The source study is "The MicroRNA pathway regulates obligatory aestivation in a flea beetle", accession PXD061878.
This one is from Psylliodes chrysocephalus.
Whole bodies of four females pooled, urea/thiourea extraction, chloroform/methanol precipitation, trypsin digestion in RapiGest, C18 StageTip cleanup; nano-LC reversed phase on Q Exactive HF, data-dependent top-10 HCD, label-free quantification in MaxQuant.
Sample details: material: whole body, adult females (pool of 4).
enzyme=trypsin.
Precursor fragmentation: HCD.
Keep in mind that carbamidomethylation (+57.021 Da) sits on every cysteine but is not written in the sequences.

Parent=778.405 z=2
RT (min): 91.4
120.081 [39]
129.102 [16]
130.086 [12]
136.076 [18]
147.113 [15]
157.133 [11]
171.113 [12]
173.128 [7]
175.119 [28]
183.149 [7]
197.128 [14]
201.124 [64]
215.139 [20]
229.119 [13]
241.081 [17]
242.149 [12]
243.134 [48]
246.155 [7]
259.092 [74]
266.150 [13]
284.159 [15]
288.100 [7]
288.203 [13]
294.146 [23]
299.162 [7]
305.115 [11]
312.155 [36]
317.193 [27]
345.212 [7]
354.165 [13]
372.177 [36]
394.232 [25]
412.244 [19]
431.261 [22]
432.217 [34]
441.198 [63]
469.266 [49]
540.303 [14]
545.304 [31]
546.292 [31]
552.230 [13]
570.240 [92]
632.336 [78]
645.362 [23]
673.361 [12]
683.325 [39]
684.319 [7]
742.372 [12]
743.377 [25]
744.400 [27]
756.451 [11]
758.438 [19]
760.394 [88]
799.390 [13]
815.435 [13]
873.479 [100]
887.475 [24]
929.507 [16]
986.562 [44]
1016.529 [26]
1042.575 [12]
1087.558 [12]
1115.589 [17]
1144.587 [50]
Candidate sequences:
- (-17.03)-QSIEELLQSIDAAR	high
Elemental formula: C66H110N18O25 | Share of listed intensity explained: 60% | Cleavages seen: 11 of 13 | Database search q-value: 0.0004 | Protein: Myosin light chain kinase, smooth muscle (PSYICH_LOCUS3362, A0A9P0G9M1) | Residues: 1338-1351 | Observed mass: 1554.795 Da | Residues whose order the peaks leave open: Q1-I3
Marked peaks: y1 = 175.119, y2 = 246.155, y3 = 317.193, y4 = 432.217, y5 = 545.304, y6 = 632.336, y7 = 760.394, y8 = 873.479, y9 = 986.562, b3 = 312.155, b4 = 441.198, b5 = 570.240, b6 = 683.325, b3-H2O = 294.146, b5-H2O = 552.230, a3 = 284.159, internal SI-CO = 173.128, internal SI = 201.124, internal IE-CO = 215.139, internal ID = 229.119, internal EE-H2O = 241.081, internal LQ = 242.149, internal IE = 243.134, internal EE = 259.092, internal IEE-H2O = 354.165, internal IEE = 372.177